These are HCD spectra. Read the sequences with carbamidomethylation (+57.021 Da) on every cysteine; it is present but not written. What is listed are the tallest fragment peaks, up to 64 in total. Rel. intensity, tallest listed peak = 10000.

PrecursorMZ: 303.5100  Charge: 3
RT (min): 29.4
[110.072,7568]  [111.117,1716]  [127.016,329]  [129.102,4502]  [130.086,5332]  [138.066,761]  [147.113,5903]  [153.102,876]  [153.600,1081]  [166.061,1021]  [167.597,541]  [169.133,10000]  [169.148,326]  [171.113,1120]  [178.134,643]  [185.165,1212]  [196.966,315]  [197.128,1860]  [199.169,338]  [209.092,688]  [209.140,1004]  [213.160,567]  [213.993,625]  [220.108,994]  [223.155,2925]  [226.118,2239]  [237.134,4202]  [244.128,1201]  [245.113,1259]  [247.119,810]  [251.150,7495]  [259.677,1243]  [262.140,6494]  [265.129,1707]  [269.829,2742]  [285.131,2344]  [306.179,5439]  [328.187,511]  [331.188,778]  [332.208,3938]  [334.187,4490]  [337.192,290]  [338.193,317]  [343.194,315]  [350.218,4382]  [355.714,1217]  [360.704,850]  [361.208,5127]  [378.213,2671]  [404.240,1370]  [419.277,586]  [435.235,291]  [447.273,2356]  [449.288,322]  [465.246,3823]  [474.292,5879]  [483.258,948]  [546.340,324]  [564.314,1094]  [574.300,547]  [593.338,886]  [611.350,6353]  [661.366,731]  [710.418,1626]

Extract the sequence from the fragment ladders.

The precursor at m/z 303.5100 with charge 3+ has a neutral mass of 907.508 Da.

y series, read from the C-terminus, starting from water plus a proton (19.018):
y1 147.113: +128.095 = K
y2 262.140: +115.027 = D
y3 361.208: +99.068 = V
y4 474.292: +113.084 = L/I
y5 611.350: +137.058 = H
y6 710.418: +99.068 = V
Final y -> MH+: 198.10 = a gap that could be P + T

Putting the steps together: (198.10 Da)VHLVDK. This is not a full sequence. L stands for leucine or isoleucine, which have the same mass.

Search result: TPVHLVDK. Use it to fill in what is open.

198.10 Da is TP, whose residues add up to 198.100.
Calculated mass 907.513 Da; observed 907.508 Da.

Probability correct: 99%
Fragment assignments: {"H immonium": 110.072, "y1-18": 129.102, "y1-17": 130.086, "y1": 147.113, "internal-PV-28": 169.133, "a2": 171.113, "internal-LV-28": 185.165, "internal-PV": 197.128, "internal-VH-28": 209.140, "internal-LV": 213.160, "internal-HL-28": 223.155, "internal-VH": 237.134, "y2-18": 244.128, "y2-17": 245.113, "internal-HL": 251.150, "y2": 262.140, "y7(3+)": 269.829, "y5(2+)": 306.179, "internal-LVD": 328.187, "internal-PVH": 334.187, "y3-18": 343.194, "internal-VHL": 350.218, "y6(2+)": 355.714, "y3": 361.208, "y7(2+)": 404.240, "b4": 435.235, "internal-PVHL": 447.273, "internal-VHLV": 449.288, "internal-HLVD": 465.246, "y4": 474.292, "internal-PVHLV": 546.340, "y5-18": 593.338, "y5": 611.350, "internal-PVHLVD": 661.366, "y6": 710.418}